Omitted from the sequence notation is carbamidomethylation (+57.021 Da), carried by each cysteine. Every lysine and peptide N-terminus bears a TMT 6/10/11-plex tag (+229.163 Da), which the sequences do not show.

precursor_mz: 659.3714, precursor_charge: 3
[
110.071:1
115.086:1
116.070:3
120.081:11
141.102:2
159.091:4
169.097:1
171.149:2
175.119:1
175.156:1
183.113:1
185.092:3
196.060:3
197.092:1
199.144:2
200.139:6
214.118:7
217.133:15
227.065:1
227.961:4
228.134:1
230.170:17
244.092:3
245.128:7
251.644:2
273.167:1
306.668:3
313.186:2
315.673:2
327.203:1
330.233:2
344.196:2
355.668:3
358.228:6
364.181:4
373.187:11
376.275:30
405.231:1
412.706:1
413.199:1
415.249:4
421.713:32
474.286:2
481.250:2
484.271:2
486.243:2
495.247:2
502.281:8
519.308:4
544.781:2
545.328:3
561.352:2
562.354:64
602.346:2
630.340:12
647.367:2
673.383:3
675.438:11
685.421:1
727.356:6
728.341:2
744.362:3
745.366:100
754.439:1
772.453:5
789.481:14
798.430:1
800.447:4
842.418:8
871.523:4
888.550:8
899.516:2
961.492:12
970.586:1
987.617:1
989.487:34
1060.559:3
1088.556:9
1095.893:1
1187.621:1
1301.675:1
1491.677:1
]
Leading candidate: QGSQDPFVVNIWK
Estimated probability: 99%
Chemical formula: C86[13C]8H144N20[15N]2O24; Precursor mass error: -0.5 ppm; Intensity explained: 79%; Neutral mass: 1975.092 Da; Cleavage: one end was not made by the enzyme; Stretches of unproven order: none
What each peak is: 745.366 (b5), 562.354 (y2), 989.487 (b7), 376.275 (y1), 230.170 (whole tag), 217.133 (internal PF-CO), 789.481 (y4), 630.340 (b4), 961.492 (a7), 120.081 (immonium F), 675.438 (y3), 1088.556 (b8), 502.281 (b3), 888.550 (y5), 842.418 (b6), 245.128 (internal PF), 214.118 (internal VN), 358.228 (b1), 200.139 (internal NI-CO), 727.356 (b5-H2O), 772.453 (y4-NH3), 159.091 (immonium W), 871.523 (y5-NH3), 415.249 (b2), 244.092 (internal QD), 545.328 (y2-NH3), 1060.559 (a8), 344.196 (internal PFV), 602.346 (a4), 313.186 (internal VVN), 171.149 (internal VV-CO), 330.233 (a1), 474.286 (a3), 484.271 (b3-H2O), 199.144 (internal VV), 728.341 (b5-NH3), 970.586 (y6-NH3), 228.134 (internal NI), 1187.621 (b9), 327.203 (internal VNI), 1301.675 (b10), 987.617 (y6), 273.167 (y2-NH3²⁺)

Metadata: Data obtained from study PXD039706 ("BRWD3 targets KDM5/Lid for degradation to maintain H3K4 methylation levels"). In terms of species, the sample is from Drosophila melanogaster. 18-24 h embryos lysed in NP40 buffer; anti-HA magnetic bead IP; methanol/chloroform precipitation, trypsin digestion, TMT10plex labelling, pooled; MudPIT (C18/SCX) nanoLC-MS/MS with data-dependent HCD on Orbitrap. Experimental condition: material: embryos; time: 18-24 h after egg laying; extract: anti-HA immunoprecipitation; mixed conditions: BRWD3-HA IP and Oregon-R control IP, 3 replicates each. The protease here was trypsin. The peptide ions were fragmented by HCD; the mass spectrometer was Orbitrap Fusion.